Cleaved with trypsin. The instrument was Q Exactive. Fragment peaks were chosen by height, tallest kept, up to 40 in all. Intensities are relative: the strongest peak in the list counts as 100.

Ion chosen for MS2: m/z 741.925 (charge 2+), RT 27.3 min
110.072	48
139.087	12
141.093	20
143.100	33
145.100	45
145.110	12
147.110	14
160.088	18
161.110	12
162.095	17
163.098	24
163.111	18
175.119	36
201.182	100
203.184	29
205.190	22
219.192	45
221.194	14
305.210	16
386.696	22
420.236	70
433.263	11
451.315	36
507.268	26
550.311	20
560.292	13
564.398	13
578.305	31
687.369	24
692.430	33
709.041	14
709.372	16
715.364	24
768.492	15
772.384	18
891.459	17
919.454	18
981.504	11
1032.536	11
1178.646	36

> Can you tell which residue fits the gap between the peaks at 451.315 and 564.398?
The residue matching the gap of 113.083 is leucine or isoleucine (L/I), residue mass 113.084.

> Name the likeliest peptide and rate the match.
[iTRAQ8plex]-DSAHGFLK[iTRAQ8plex] (prob. 99%)

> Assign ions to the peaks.
451.32 y1
564.40 y2
768.49 y4
420.24 b1
507.27 b2
578.31 b3
715.36 b4
772.38 b5
386.70 b5++
919.45 b6
1032.54 b7
560.29 b3-H2O
550.31 a3
687.37 a4
891.46 a6
110.07 immonium H
305.21 tag ion

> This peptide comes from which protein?
Serotransferrin (TF, P02787), residues 316 to 323.

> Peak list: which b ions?
b1, b2, b3, b4, b5, b6 and b7.

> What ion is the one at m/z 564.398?
The ion at m/z 564.398 is y2, corresponding to the last 2 residues (LK), charge 1+.